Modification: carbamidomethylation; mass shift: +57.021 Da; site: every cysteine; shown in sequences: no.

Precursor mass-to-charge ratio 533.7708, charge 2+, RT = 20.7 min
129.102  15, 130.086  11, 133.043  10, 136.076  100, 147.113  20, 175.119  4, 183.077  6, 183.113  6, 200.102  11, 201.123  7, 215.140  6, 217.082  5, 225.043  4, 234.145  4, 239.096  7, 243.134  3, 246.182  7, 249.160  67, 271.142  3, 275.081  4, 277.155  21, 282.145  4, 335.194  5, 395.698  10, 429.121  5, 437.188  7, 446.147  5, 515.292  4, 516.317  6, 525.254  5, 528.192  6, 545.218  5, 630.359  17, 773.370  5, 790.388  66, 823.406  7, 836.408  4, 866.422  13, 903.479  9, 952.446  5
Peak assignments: y1 at 147.11; y2 at 246.18; y5 at 516.32; y6 at 630.36; y7 at 790.39; y7^2 at 395.70; y8 at 903.48; b2 at 277.16; b3 at 437.19; y1-18 at 129.10; y1-17 at 130.09; y7-17 at 773.37; a2 at 249.16; precursor-17^2 at 525.25; int GNV at 271.14; int CN at 275.08; int CNGN at 446.15; imm C(cam) at 133.04; imm Y at 136.08
Assignment: YLCNGNVVK
Estimated confidence: very high
Molecular formula: C46H75N13O14S
Cleavages seen: 6 of 8
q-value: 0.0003
Organism: Dictyostelium discoideum
Observed mass: 1065.527 Da
Stretches of unproven order: G5-V7

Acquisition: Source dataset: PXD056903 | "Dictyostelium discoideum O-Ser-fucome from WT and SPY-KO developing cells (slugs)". Sample species: Dictyostelium discoideum. Recorded for this sample: strain: AX3; genotype: wild type; treatment: immunoprecipitation with anti-O-Ser-fucose antibody; extract: anti-FOS immunoprecipitate. The peptides result from digestion with trypsin. Mass spectrometer Q Exactive Plus, fragmentation HCD.